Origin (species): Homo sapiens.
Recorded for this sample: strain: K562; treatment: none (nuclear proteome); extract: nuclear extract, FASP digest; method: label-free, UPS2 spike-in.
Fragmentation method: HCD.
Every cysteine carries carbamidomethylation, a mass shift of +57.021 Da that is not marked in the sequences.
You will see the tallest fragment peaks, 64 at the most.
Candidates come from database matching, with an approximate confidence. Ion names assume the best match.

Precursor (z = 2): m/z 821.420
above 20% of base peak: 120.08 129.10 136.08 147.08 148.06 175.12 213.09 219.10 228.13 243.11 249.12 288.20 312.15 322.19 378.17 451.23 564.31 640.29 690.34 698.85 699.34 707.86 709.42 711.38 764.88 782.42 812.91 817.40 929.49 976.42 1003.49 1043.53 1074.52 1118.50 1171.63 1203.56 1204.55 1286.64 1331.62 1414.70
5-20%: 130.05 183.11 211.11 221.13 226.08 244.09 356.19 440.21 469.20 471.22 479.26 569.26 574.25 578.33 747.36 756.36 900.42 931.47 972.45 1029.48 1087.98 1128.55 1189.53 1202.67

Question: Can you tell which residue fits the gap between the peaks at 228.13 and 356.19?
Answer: The interval measures 128.06 and matches glutamine (Q), residue mass 128.06.

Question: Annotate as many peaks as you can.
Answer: 175.12 y1 +R | 322.19 y2 +F | 451.23 y3 +E | 564.31 y4 +L | 711.38 y5 +F | 782.42 y6 +A | 929.49 y7 +F | 1043.53 y8 +N | 1171.63 y9 +K | 1286.64 y10 +D | 1414.70 y11 +Q | 707.86 y11(2+) | 764.88 y12(2+) +N | 228.13 b2 +IN | 356.19 b3 +Q | 471.22 b4 +D | 698.85 y11-18(2+) | 699.34 y11-17(2+) | 756.36 y12-17(2+) | 211.11 b2-17 | 812.91 prec-17(2+) | 243.11 internal-NQ | 244.09 internal-QD | 120.08 immonium F

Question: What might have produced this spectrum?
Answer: INQDKNFAFLEFR
Posterior probability: 99%